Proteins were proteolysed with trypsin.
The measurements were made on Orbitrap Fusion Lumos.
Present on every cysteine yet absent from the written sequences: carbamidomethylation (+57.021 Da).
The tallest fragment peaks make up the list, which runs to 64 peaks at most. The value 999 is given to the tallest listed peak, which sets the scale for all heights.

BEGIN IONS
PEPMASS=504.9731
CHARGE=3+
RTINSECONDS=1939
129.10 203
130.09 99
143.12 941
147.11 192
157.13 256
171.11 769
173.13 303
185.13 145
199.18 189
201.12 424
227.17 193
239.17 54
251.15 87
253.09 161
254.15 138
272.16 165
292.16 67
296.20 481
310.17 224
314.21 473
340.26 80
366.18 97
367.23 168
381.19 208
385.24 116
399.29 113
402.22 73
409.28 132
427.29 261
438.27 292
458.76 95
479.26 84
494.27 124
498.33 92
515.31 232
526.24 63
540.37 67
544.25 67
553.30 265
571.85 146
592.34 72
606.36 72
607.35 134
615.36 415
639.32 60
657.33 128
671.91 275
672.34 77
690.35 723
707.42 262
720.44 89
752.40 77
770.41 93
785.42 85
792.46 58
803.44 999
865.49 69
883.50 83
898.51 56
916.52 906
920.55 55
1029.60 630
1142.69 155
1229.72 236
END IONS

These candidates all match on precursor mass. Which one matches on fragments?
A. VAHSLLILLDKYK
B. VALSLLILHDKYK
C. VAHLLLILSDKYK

B

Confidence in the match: 0.99
Peak identities: 147.11: y1; 310.17: y2; 438.27: y3; 553.30: y4; 690.35: y5; 803.44: y6; 402.22: y6++; 916.52: y7; 458.76: y7++; 1029.60: y8; 515.31: y8++; 1142.69: y9; 571.85: y9++; 1229.72: y10; 615.36: y10++; 671.91: y11++; 707.42: y12++; 171.11: b2; 129.10: y1-H2O; 130.09: y1-NH3; 292.16: y2-H2O; 672.34: y5-H2O; 785.42: y6-H2O; 898.51: y7-H2O; 606.36: y10-H2O++; 143.12: a2; 157.13: int. AL-CO; 173.13: int. LS-CO; 185.13: int. AL; 199.18: int. LL-CO; 201.12: int. LS; 227.17: int. LL; 251.15: int. LH; 253.09: int. HD; 254.15: int. ALS-H2O; 272.16: int. ALS; 296.20: int. LSL-H2O; 314.21: int. LSL; 340.26: int. LLI; 366.18: int. LHD; 381.19: int. HDK; 385.24: int. ALSL; 427.29: int. LSLL; 479.26: int. ILHD; 494.27: int. LHDK; 544.25: int. HDKY